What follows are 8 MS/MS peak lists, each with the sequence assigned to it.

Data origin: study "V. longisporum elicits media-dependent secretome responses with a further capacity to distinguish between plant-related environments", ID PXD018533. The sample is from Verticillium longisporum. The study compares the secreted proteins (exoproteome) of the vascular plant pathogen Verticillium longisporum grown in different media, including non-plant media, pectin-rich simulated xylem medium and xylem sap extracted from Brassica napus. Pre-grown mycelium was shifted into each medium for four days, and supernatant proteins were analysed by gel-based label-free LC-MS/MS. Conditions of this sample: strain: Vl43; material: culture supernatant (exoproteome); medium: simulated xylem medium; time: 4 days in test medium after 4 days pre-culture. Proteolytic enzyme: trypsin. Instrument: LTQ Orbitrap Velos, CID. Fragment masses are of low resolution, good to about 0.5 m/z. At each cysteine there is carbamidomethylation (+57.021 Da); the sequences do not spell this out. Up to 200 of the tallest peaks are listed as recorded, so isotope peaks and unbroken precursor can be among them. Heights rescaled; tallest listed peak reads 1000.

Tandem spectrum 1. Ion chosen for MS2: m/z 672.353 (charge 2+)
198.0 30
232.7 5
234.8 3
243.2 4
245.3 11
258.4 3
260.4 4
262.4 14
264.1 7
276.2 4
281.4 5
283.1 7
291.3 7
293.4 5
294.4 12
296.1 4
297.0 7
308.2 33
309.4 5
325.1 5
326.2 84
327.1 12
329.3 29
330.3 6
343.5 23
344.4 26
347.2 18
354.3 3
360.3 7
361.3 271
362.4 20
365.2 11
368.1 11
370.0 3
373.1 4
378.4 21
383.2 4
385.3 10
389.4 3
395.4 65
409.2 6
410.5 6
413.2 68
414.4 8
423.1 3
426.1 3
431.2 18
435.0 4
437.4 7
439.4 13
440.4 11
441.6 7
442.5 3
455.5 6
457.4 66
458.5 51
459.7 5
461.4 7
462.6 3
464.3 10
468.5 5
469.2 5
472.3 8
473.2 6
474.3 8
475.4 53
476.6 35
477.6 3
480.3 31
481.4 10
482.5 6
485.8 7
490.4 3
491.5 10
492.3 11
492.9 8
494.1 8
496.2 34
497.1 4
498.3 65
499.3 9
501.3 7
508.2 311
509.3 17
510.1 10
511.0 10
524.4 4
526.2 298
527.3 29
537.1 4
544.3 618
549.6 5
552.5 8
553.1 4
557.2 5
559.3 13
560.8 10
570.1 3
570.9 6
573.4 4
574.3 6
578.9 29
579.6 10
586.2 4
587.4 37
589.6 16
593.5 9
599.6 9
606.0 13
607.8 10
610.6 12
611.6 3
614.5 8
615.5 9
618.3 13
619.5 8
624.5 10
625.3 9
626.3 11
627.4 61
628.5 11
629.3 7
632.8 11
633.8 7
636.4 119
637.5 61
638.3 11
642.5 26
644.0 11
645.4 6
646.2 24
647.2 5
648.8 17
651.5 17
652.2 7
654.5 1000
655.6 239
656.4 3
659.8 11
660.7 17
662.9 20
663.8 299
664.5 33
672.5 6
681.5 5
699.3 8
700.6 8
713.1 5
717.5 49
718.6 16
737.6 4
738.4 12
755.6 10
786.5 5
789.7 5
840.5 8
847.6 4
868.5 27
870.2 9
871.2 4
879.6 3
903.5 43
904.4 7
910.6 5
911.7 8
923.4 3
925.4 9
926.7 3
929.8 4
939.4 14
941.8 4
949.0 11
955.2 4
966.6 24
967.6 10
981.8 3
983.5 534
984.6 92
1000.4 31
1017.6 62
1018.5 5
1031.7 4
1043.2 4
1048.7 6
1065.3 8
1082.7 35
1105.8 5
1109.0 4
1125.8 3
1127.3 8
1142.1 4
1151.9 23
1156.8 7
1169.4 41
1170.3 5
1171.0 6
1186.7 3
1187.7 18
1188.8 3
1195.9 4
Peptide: GLRNGEQLDVSR (firm)
Bonds covered: 8 of 11 | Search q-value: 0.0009
Annotated peaks: 361.3 y3; 362.4 y3 iso1; 480.3 b5-H2O; 481.4 b5-H2O iso1; 498.3 b5; 499.3 b5 iso1; 587.4 y10(2+); 627.4 b6; 628.5 b6 iso1; 717.5 y6; 718.6 y6 iso1; 868.5 b8; 903.5 y8; 904.4 y8 iso1; 966.6 b9-NH3; 967.6 b9-NH3 iso1; 983.5 b9; 984.6 b9 iso1; 1000.4 y9-NH3; 1017.6 y9; 1018.5 y9 iso1; 1082.7 b10

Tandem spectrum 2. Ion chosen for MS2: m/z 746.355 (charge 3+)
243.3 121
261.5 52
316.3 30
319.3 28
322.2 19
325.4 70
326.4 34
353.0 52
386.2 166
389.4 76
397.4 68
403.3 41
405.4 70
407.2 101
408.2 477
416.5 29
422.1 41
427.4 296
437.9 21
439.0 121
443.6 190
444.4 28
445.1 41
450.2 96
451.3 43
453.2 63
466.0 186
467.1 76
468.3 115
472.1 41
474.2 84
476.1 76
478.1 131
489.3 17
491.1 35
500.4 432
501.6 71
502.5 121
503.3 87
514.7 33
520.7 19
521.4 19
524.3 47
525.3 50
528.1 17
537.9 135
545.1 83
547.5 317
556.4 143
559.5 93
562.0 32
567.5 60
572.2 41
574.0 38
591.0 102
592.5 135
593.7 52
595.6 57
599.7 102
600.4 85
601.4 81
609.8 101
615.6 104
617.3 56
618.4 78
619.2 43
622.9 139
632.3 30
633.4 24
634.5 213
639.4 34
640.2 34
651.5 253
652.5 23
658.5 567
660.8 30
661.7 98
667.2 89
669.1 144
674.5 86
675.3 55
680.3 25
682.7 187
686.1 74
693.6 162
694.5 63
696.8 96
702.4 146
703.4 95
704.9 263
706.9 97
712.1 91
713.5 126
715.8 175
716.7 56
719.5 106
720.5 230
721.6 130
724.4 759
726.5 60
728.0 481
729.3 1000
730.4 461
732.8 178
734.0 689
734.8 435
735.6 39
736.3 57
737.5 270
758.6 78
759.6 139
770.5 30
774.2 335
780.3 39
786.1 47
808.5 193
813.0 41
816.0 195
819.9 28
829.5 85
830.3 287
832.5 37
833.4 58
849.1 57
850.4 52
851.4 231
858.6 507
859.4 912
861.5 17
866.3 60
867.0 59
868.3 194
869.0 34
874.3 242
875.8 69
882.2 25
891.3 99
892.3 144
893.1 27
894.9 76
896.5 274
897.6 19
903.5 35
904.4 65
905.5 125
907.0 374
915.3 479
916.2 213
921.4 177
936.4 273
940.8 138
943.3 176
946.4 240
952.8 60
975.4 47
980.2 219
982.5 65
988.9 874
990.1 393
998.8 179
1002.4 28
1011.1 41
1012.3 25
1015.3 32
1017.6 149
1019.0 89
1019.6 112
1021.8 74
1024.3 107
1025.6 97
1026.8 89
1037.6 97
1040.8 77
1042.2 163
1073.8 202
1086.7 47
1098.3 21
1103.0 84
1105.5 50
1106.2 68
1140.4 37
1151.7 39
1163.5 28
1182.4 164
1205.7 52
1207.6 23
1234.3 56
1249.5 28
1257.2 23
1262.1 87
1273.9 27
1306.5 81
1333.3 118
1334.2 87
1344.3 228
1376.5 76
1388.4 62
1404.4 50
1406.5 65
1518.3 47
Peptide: ANGCVGDGVTDDTAAIQALFNK (firm)
Bonds covered: 10 of 21 | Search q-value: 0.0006
Annotated peaks: 386.2 b4-NH3; 408.2 y3; 592.5 y5; 593.7 y5 iso1; 622.9 b13-H2O(2+); 658.5 b14-H2O(2+); 667.2 b14(2+); 702.4 y6-H2O; 720.5 y6; 721.6 y6 iso1; 759.6 b16(2+); 830.3 b9; 833.4 y7; 858.6 b18(2+); 868.3 y17(2+); 904.4 y8; 915.3 b19(2+); 988.9 b20(2+); 1306.5 y12

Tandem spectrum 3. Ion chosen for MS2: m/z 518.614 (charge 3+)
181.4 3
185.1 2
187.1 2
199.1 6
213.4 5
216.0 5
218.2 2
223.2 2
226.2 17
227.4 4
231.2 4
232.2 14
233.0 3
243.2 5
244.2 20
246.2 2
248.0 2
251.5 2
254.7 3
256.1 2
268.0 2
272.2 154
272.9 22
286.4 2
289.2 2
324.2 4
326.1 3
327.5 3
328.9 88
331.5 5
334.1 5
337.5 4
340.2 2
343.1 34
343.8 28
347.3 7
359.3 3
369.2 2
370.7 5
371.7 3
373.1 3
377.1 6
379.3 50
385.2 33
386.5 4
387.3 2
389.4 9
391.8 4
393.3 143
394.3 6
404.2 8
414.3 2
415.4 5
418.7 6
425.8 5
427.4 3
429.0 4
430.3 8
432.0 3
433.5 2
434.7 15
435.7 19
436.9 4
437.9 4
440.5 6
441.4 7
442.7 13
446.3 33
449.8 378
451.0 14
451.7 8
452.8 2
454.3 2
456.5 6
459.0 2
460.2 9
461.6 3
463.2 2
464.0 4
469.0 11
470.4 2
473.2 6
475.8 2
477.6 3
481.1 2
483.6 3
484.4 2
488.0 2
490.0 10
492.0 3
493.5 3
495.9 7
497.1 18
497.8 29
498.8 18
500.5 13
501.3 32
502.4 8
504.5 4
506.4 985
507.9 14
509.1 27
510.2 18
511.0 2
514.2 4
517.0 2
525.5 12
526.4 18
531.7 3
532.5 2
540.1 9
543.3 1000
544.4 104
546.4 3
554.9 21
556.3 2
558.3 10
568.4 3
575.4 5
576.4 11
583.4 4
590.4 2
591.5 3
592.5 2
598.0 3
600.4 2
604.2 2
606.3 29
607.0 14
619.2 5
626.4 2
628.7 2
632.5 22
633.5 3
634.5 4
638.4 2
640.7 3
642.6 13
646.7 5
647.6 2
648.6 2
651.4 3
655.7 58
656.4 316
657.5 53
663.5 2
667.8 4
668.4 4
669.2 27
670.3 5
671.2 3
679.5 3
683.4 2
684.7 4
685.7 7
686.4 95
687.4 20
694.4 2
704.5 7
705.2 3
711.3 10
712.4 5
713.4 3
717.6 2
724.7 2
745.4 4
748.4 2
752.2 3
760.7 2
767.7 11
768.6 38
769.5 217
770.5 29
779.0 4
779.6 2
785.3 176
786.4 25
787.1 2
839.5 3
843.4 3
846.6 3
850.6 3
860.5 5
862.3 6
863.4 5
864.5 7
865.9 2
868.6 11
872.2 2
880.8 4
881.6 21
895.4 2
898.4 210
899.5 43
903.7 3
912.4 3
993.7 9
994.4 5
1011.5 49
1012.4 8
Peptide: NEVSQQVILPGNQK (firm)
Bonds covered: 7 of 13 | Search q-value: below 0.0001
Annotated peaks: 244.2 b2; 272.2 y5(2+); 328.9 y6(2+); 343.1 b3; 385.2 y7(2+); 393.3 b7(2+); 446.3 y4; 449.8 b8(2+); 506.4 b9(2+); 543.3 y5; 544.4 y5 iso1; 554.9 b10(2+); 606.3 y11(2+); 655.7 y12(2+); 656.4 y6; 657.5 y6 iso1; 686.4 b6; 687.4 b6 iso1; 769.5 y7; 770.5 y7 iso1; 785.3 b7; 786.4 b7 iso1; 898.4 b8; 899.5 b8 iso1; 1011.5 b9; 1012.4 b9 iso1

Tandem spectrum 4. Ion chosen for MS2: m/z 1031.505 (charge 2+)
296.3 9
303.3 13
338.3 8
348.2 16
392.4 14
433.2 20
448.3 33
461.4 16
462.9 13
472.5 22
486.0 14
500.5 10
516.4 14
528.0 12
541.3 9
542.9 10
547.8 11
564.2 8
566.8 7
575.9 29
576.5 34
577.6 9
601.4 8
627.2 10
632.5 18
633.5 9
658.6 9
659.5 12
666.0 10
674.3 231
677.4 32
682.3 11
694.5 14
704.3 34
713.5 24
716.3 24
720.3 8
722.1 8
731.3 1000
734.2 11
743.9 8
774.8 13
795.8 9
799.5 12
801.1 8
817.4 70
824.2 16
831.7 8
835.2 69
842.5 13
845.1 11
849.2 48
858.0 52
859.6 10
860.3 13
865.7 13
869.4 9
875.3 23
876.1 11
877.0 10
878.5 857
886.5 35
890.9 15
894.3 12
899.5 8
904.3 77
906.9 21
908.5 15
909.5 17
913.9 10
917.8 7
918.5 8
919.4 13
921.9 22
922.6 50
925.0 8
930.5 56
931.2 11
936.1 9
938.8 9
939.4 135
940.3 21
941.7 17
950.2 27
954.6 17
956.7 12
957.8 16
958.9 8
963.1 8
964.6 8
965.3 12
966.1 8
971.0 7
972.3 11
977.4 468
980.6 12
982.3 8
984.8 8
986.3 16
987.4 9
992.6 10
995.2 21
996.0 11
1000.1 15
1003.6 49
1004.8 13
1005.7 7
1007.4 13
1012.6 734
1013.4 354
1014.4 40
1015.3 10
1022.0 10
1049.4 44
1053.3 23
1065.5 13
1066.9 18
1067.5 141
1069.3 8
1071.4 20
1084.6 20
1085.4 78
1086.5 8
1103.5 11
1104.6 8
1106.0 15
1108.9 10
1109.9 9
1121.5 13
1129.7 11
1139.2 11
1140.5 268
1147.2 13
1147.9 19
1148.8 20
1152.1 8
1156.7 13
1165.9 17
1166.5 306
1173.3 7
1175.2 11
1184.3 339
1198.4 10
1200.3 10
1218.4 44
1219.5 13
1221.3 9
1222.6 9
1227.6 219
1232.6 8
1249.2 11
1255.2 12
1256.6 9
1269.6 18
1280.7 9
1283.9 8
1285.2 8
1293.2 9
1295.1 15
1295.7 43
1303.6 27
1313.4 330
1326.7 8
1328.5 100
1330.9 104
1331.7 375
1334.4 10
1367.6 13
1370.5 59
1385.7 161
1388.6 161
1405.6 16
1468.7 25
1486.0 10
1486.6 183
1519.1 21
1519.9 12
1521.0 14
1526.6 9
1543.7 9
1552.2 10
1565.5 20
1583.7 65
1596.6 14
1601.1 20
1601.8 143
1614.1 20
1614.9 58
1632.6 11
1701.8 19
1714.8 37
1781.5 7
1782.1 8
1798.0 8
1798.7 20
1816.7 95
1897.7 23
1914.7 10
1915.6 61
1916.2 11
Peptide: LAYIDTGTSYVFGPESDVK (firm)
Bonds covered: 14 of 18 | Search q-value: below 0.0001
Annotated peaks: 433.2 a4; 448.3 y4; 674.3 y6; 677.4 b6; 716.3 b7-H2O; 731.3 y7; 817.4 b8-H2O; 835.2 b8; 858.0 y16(2+); 878.5 y8; 904.3 b9-H2O; 922.6 b9; 939.4 y17(2+); 977.4 y9; 1067.5 b10-H2O; 1085.4 b10; 1086.5 b10 iso1; 1140.5 y10; 1166.5 b11-H2O; 1184.3 b11; 1227.6 y11; 1303.6 a12; 1313.4 b12-H2O; 1328.5 y12; 1331.7 b12; 1370.5 b13-H2O; 1385.7 y13; 1388.6 b13; 1486.6 y14; 1583.7 y15-H2O; 1601.8 y15; 1614.9 b15; 1714.8 y16; 1798.7 b17-H2O; 1816.7 b17; 1897.7 b18-H2O

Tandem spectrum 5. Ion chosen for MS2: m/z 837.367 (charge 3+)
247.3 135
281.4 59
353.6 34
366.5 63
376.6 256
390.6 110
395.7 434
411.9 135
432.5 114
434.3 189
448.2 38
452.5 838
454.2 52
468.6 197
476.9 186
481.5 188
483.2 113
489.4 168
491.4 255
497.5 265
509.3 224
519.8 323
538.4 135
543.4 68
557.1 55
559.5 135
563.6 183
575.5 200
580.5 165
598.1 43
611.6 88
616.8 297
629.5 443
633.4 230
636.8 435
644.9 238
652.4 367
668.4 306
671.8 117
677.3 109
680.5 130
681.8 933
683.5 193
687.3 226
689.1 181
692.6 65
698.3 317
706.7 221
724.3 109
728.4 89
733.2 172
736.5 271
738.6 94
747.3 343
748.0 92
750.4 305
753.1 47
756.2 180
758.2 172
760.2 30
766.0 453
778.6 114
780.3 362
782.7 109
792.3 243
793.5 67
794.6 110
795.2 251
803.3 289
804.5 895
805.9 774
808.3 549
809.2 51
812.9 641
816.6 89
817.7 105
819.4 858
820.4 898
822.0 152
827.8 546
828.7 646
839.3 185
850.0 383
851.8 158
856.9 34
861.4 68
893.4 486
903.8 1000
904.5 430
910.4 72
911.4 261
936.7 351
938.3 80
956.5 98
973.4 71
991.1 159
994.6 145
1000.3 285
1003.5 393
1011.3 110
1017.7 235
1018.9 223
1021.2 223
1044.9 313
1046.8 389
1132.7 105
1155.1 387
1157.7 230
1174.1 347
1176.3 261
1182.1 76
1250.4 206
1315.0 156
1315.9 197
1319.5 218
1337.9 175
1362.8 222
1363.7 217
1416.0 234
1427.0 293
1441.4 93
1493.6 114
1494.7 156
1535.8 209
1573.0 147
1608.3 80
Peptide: QGVQEFDDSWGLMNPDWSGWR (good)
Bonds covered: 8 of 20 | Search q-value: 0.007
Annotated peaks: 452.5 y7(2+); 681.8 b12(2+); 738.6 b13-H2O(2+); 747.3 b13(2+); 753.1 y12(2+); 804.5 b7 or b14(2+); 903.8 y7; 910.4 b16(2+); 911.4 y15(2+); 994.6 b17-H2O(2+); 1003.5 b17(2+); 1017.7 y8; 1046.8 b18(2+); 1362.8 b12; 1363.7 b12 iso1; 1493.6 b13

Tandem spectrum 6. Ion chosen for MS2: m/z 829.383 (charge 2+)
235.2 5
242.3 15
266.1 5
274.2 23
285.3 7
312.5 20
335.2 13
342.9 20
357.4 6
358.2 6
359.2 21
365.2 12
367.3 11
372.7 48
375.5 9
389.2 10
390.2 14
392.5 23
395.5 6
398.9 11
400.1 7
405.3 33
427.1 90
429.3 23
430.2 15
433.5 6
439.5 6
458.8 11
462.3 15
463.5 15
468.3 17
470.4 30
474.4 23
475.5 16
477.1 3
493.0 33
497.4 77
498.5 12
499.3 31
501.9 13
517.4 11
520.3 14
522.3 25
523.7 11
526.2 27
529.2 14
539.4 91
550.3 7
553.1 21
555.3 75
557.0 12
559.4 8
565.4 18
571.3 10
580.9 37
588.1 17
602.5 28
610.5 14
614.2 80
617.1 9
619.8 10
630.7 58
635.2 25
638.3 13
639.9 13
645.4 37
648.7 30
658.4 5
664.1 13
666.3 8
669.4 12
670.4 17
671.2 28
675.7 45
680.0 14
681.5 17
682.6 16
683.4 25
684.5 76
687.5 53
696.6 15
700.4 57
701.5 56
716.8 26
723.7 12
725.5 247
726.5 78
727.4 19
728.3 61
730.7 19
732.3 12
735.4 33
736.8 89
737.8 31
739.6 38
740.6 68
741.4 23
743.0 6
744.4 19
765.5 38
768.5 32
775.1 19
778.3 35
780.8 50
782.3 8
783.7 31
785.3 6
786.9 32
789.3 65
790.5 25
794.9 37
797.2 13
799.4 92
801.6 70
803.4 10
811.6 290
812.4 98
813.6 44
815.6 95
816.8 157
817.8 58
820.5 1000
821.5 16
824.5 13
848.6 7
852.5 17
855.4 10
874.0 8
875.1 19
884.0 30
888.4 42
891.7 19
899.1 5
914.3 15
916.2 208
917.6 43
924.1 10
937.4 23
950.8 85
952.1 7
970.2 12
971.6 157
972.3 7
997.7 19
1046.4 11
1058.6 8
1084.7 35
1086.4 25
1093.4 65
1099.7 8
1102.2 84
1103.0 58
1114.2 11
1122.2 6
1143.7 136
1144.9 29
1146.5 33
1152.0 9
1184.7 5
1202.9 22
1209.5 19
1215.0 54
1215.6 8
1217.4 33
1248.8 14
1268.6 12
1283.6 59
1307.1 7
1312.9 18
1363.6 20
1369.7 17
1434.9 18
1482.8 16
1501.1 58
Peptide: QPAFAGDFVWFGCR (firm)
Bonds covered: 5 of 13 | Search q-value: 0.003
Annotated peaks: 427.1 b4-NH3; 497.4 b5-H2O; 498.5 b5-H2O iso1; 522.3 y4-NH3; 539.4 y4; 555.3 b6-NH3; 687.5 b7; 725.5 y5; 726.5 y5 iso1; 820.5 prec-H2O(2+); 971.6 y7; 1086.4 y8; 1143.7 y9; 1144.9 y9 iso1

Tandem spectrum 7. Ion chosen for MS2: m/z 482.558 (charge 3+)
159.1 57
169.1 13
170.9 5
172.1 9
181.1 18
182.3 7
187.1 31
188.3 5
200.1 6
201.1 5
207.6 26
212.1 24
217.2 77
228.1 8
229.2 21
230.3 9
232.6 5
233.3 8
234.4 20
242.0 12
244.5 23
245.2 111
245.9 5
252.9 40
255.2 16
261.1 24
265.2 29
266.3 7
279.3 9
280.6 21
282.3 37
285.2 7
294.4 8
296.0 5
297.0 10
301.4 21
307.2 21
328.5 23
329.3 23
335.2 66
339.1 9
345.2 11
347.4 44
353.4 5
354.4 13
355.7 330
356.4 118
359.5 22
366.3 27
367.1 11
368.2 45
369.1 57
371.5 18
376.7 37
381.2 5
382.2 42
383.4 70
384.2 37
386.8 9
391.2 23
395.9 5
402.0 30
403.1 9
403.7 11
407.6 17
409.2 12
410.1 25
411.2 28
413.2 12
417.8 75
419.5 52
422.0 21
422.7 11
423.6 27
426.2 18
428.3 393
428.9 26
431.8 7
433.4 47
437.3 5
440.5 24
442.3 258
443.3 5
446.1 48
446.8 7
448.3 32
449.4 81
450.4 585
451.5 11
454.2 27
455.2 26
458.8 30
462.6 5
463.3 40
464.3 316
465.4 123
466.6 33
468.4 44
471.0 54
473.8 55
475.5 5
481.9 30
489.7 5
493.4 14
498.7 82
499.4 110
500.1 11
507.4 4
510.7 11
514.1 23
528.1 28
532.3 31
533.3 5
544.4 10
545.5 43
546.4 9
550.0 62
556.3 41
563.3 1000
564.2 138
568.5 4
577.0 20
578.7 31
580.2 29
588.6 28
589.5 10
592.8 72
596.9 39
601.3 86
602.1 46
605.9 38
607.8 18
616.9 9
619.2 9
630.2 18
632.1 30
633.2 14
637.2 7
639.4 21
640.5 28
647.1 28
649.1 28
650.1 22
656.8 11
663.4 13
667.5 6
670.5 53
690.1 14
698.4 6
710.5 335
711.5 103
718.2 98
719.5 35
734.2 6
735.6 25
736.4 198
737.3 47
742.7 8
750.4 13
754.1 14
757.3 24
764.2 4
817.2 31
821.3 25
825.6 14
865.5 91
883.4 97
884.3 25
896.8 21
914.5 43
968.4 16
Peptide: DEFASWFLDTSK (firm)
Bonds covered: 6 of 11 | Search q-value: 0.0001
Annotated peaks: 159.1 immonium W; 245.2 b2; 335.2 y3; 355.7 y6(2+); 442.3 b7(2+); 450.4 y4; 451.5 y4 iso1; 463.3 b4; 498.7 b8(2+); 532.3 b5-H2O; 533.3 b5-H2O iso1; 563.3 y5; 564.2 y5 iso1; 601.3 y10(2+); 710.5 y6; 711.5 y6 iso1; 736.4 b6; 737.3 b6 iso1; 865.5 b7-H2O; 883.4 b7; 884.3 b7 iso1

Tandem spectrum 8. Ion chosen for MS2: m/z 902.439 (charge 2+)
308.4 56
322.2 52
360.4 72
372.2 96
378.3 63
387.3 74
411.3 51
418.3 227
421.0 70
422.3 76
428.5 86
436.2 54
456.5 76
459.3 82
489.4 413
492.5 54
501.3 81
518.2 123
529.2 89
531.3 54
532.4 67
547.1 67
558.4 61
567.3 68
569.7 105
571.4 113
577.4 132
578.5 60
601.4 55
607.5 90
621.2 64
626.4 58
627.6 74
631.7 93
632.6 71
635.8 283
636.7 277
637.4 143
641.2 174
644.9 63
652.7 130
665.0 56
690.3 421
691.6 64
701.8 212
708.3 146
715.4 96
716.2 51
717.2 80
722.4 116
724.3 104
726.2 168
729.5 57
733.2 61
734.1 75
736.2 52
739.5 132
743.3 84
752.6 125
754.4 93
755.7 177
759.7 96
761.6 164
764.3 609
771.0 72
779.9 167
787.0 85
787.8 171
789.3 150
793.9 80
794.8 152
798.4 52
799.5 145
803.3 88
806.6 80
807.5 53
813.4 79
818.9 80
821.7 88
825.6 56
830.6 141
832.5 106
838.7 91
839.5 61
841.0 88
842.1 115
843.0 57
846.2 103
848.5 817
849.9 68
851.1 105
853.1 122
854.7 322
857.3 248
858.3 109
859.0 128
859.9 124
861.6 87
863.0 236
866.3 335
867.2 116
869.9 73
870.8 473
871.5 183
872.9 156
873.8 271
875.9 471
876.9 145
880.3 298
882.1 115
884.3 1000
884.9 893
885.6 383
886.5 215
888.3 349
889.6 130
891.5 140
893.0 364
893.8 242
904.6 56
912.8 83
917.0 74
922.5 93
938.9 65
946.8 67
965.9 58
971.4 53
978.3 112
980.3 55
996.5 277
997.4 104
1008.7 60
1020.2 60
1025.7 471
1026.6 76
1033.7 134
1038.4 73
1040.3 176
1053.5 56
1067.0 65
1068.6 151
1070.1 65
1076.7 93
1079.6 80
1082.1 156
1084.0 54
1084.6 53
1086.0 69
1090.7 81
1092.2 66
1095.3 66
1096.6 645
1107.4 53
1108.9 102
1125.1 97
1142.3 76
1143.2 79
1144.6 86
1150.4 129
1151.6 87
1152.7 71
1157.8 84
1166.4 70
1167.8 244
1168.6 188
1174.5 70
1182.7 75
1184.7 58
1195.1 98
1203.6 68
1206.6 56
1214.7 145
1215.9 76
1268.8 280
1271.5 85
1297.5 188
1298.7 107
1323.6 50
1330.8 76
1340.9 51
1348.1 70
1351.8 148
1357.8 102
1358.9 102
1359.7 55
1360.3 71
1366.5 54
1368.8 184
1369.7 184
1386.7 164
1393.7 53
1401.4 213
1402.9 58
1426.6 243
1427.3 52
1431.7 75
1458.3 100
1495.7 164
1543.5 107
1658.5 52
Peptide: IYTGTTAANFQFAGEGR (firm)
Bonds covered: 8 of 16 | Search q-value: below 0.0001
Annotated peaks: 360.4 b3-H2O; 378.3 b3; 418.3 y4; 489.4 y5; 637.4 b6; 690.3 b7-H2O; 761.6 b8-H2O; 764.3 y7 or y15(2+); 846.2 y16(2+); 893.0 prec-H2O(2+); 1008.7 y9-NH3; 1025.7 y9; 1026.6 y9 iso1; 1096.6 y10; 1167.8 y11; 1268.8 y12; 1368.8 b13-H2O